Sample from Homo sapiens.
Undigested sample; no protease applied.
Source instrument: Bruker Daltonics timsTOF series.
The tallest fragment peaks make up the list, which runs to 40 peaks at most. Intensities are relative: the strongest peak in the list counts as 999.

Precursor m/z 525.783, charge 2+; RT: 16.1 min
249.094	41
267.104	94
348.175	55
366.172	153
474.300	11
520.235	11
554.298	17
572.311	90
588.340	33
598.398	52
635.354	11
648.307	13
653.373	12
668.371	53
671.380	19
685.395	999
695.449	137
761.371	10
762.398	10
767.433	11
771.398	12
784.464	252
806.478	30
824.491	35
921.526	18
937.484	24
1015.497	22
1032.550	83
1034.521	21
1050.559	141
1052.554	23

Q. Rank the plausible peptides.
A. EHVPNSVRL
Match confidence: firm
Alternative assignments: n/a

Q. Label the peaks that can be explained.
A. 474.300: y4, 588.340: y5 +N, 685.395: y6 +P, 784.464: y7 +V, 921.526: y8 +H, 267.104: b2 +EH, 366.172: b3 +V, 668.371: y6-NH3, 767.433: y7-NH3, 249.094: b2-H2O, 1050.559: precursor, 554.298: int(PNSVR)

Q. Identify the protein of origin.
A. Pre-mRNA-processing factor 6 (PRPF6, O94906), residues 398 to 406.